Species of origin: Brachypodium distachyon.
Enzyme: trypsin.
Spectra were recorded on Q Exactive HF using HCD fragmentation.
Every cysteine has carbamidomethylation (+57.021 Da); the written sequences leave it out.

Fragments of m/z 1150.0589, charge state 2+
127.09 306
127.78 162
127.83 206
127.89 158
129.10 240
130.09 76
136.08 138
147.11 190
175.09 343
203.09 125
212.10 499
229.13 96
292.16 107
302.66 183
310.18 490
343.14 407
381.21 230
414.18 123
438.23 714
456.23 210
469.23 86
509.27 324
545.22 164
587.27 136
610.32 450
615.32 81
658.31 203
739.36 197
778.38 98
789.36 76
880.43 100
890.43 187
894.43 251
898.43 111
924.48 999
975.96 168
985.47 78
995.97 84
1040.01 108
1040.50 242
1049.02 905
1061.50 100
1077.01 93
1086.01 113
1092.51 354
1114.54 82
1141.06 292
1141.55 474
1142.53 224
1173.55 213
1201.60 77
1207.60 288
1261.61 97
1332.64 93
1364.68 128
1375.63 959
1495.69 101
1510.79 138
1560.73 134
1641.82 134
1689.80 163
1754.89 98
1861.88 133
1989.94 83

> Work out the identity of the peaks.
147.11 (y1), 310.18 (y2), 381.21 (y3), 438.23 (y4), 509.27 (y5), 610.32 (y6), 739.36 (y7), 924.48 (y9), 1207.60 (y12), 1641.82 (y15), 1754.89 (y16), 1049.02 (y19(2+)), 1114.54 (y20(2+)), 203.09 (b2), 414.18 (b4), 545.22 (b5), 658.31 (b6), 1092.51 (b9), 1375.63 (b12), 1560.73 (b14), 1689.80 (b15), 1861.88 (b17), 1989.94 (b19), 1077.01 (b20(2+)), 129.10 (y1-H2O), 130.09 (y1-NH3), 292.16 (y2-H2O), 1040.01 (y19-H2O(2+)), 1040.50 (y19-NH3(2+)), 175.09 (a2), 1141.06 (precursor-H2O(2+)), 1141.55 (precursor-NH3(2+)), 212.10 (PN internal), 343.14 (MPN internal), 456.23 (PNML internal), 587.27 (PNMLM internal), 136.08 (immonium Y)

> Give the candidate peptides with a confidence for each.
AMPNMLMFRPADGKETAGAYK, probability 99%

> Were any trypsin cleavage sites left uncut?
The peptide has 1, after K14.

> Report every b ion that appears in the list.
b2, b4, b5, b6, b9, b12, b14, b15, b17, b19 and b20.

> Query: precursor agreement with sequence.
The theoretical value, m/z 1150.0552, yields a relative error of +3.2 ppm.